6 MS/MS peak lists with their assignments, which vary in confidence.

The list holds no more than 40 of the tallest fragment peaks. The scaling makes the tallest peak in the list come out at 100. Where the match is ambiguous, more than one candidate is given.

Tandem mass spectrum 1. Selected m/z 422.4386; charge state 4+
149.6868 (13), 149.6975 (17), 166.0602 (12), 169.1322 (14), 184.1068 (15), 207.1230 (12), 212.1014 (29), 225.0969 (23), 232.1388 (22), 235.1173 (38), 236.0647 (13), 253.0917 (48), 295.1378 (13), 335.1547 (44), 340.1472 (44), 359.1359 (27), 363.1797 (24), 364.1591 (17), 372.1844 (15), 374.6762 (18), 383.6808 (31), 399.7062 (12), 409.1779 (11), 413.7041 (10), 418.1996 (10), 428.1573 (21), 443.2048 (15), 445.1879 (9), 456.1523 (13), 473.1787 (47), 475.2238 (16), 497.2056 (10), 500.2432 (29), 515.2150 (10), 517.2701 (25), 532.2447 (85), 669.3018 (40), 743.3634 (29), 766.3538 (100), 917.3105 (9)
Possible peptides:
- GT[-18.0106]AM[+15.9949]NPVDHPHGGGEGR 0.80
Precursor neutral mass: 1685.725 Da
Interpreted peaks:
- y2, 232.14
- y4, 418.20
- y5, 475.22
- y6, 532.24
- y7++, 335.15
- y8, 766.35
- y8++, 383.68
- y10+++, 340.15
- b3, 212.10
- b4, 359.14
- b5, 473.18
- b7, 669.30
- y6-NH3, 515.22
- y8-H2O++, 374.68
- y9-H2O++, 443.20
- b4-CH4SO, 295.14
- b5-CH4SO, 409.18
- b5-NH3, 456.15
- a3, 184.11
- int. HP-CO, 207.12
- int. DH-CO, 225.10
- int. HP, 235.12
- int. DH, 253.09

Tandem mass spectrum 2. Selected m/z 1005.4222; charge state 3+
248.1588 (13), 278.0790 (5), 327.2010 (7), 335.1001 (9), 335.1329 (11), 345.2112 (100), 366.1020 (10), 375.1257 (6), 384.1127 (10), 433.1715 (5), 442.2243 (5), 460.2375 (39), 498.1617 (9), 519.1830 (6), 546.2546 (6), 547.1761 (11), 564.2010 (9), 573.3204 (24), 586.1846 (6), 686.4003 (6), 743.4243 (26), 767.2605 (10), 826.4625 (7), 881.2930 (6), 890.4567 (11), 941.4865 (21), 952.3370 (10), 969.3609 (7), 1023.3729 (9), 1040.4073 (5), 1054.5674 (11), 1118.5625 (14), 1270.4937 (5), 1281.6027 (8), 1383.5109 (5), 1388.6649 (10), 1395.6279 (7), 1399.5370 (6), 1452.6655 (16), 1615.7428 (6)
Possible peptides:
- GGDGNYGYNAATEEYGNM[+31.9898]IDM[+15.9949]GILDPTK 0.90
Bond coverage: 16 of 27 | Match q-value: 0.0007 | Precursor neutral mass: 3013.245 Da
Interpreted peaks:
- y2, 248.16
- y3, 345.21
- y4, 460.24
- y5, 573.32
- y6, 686.40
- y7, 743.42
- y8, 890.46
- y10, 1118.56
- y11, 1281.60
- y12, 1395.63
- y13, 1452.67
- y14, 1615.74
- b6, 564.20
- b10, 969.36
- b11, 1040.41
- b13, 1270.49
- b14, 1399.54
- y3-H2O, 327.20
- y4-H2O, 442.22
- y8-CH4SO, 826.46
- y9-CH4SO, 941.49
- y10-CH4SO, 1054.57
- y13-CH4SO, 1388.66
- b5-NH3, 384.11
- b6-NH3, 547.18
- b8-NH3, 767.26
- b9-NH3, 881.29
- b10-NH3, 952.34
- b11-NH3, 1023.37
- int. NM[+31.9898], 278.08
- int. GNM[+31.9898], 335.10
- int. GNY, 335.13
- int. IDM[+15.9949]G, 433.17
- int. YGNM[+31.9898], 498.16

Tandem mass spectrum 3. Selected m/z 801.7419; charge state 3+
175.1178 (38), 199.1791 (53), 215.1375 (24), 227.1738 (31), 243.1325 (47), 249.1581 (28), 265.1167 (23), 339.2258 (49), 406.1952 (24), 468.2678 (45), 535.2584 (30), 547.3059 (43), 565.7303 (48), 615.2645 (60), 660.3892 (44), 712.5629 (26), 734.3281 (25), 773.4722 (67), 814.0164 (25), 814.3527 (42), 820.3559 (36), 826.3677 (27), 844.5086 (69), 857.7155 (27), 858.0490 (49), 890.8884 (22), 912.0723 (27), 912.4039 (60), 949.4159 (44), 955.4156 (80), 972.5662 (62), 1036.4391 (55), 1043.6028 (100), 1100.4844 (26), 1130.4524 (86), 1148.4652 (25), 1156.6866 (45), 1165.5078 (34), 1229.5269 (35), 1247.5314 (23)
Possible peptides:
- AN[+0.9840]DAAGDGTTTATVLAQAIITEGLK 0.80
Precursor neutral mass: 2402.204 Da
Interpreted peaks:
- y5, 547.31
- y6, 660.39
- y7, 773.47
- y8, 844.51
- y9, 972.57
- y10, 1043.60
- y11, 1156.69
- b13, 1148.47
- b14, 1247.53
- b13-H2O, 1130.45
- b14-H2O, 1229.53

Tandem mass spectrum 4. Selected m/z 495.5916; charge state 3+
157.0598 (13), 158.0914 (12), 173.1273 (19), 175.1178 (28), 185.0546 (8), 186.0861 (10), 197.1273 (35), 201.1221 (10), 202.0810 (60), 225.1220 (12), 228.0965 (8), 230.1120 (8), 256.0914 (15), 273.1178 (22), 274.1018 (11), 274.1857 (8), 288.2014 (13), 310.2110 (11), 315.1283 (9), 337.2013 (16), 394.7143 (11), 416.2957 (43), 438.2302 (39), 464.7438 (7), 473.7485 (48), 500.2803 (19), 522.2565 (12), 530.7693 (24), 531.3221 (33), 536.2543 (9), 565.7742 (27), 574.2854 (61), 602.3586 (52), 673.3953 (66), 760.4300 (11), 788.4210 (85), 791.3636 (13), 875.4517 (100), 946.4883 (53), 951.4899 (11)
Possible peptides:
- [-18.0106]-ELISNASDAADKLR 0.75
Precursor neutral mass: 1483.753 Da
Interpreted peaks:
- y1, 175.12
- y2, 288.20
- y3, 416.30
- y4, 531.32
- y5, 602.36
- y6, 673.40
- y6++, 337.20
- y7, 788.42
- y7++, 394.71
- y8, 875.45
- y8++, 438.23
- y9, 946.49
- y9++, 473.75
- y10++, 530.77
- y11++, 574.29
- b2, 225.12
- y1-NH3, 158.09
- y9-H2O++, 464.74
- y11-NH3++, 565.77
- b5-NH3, 522.26
- a2, 197.13
- a3, 310.21
- int. IS-CO, 173.13
- int. NA, 186.09
- int. IS, 201.12
- int. SN, 202.08
- int. ASD-H2O, 256.09
- int. SNA, 273.12
- int. ASD, 274.10

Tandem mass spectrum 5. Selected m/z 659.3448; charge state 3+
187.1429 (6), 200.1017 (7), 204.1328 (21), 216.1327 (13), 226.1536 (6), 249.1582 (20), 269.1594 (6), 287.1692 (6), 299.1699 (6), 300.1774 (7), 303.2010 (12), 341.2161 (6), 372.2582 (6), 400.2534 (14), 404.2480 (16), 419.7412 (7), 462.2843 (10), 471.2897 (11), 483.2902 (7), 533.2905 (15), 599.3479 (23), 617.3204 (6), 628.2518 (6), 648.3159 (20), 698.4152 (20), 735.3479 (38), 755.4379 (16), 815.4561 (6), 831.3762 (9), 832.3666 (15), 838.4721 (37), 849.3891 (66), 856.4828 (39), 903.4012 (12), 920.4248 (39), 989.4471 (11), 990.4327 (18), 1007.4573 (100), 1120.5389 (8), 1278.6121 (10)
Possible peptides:
- SKAIAQVGTISANSDETVGK 0.99
Bond coverage: 17 of 19 | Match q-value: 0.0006 | Precursor neutral mass: 1975.013 Da | Cleavage: one end was not made by the enzyme
Interpreted peaks:
- y2, 204.13
- y3, 303.20
- y4, 404.25
- y5, 533.29
- y6, 648.32
- y7, 735.35
- y8, 849.39
- y9, 920.42
- y10, 1007.46
- y11, 1120.54
- y13, 1278.61
- b2, 216.13
- b3, 287.17
- b4, 400.25
- b5, 471.29
- b6, 599.35
- b6++, 300.18
- b7, 698.42
- b8, 755.44
- b9, 856.48
- y8-H2O, 831.38
- y8-NH3, 832.37
- y9-NH3, 903.40
- y10-H2O, 989.45
- y10-NH3, 990.43
- b3-H2O, 269.16
- b9-H2O, 838.47
- b9-H2O++, 419.74
- a4, 372.26
- int. AQ, 200.10
- int. AQV, 299.17

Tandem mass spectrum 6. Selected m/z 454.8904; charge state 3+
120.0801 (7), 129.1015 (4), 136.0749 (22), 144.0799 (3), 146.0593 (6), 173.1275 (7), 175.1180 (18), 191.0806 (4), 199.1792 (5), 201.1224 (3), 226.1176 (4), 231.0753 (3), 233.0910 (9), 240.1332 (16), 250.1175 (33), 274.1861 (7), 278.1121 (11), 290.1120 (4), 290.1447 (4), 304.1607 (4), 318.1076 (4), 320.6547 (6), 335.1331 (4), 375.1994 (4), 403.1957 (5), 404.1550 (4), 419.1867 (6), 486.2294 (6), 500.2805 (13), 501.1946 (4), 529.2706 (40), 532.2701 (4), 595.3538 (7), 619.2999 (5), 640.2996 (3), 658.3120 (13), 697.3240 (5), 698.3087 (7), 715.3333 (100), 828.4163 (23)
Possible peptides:
- NYGSLIGEAT[-18.0106]AER 0.85
Bond coverage: 9 of 12 | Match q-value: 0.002 | Precursor neutral mass: 1361.649 Da
Interpreted peaks:
- y1, 175.12
- y2, 304.16
- y3, 375.20
- y5, 529.27
- y6, 658.31
- y7, 715.33
- y8, 828.42
- b2, 278.11
- b3, 335.13
- y6-H2O, 640.30
- y6-H2O++, 320.65
- y7-H2O, 697.32
- y7-NH3, 698.31
- b3-NH3, 318.11
- b4-H2O, 404.16
- a2, 250.12
- int. SL-CO, 173.13
- int. SL, 201.12
- int. AT[-18.0106]A, 226.12
- immonium Y, 136.07

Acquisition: The proteins were cleaved with trypsin. These are HCD spectra acquired on Orbitrap Fusion Lumos.